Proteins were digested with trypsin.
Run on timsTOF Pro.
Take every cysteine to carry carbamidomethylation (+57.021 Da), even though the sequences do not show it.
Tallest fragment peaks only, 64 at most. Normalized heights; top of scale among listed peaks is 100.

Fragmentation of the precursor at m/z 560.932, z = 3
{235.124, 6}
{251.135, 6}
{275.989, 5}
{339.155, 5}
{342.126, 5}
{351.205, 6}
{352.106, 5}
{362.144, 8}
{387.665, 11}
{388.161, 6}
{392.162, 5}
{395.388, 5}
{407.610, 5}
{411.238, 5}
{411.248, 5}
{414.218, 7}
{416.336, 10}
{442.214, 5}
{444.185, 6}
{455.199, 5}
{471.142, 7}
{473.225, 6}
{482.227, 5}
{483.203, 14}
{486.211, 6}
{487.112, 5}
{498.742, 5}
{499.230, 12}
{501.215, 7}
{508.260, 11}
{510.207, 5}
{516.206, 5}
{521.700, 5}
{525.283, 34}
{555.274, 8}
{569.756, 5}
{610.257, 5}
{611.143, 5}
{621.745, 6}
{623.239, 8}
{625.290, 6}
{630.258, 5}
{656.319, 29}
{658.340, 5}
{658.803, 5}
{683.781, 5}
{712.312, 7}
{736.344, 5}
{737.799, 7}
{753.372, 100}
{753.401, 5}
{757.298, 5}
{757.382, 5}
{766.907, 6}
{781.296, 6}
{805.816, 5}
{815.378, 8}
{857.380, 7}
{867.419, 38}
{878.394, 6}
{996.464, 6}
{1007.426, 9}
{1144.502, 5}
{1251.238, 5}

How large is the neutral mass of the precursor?
1679.774 Da, which is the difference m/z − 1.00728 multiplied by 3.

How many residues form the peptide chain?
Number of residues: 14.

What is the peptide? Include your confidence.
1. ALEEELENPMNVHR (confidence 0.99)

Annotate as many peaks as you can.
411.248 → y3
486.211 → internal-ELEN
498.742 → y8²⁺
501.215 → internal-LEEE
508.260 → y4-NH3
525.283 → y4
555.274 → y9²⁺
656.319 → y5
736.344 → y6-NH3
753.372 → y6
867.419 → y7
996.464 → y8

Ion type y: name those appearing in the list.
y3, y4, y5, y6, y7, y8 and y9.

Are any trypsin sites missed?
Missed sites: 0.

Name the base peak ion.
m/z 753.372 is y6: the last 6 residues (PMNVHR), charge 1+.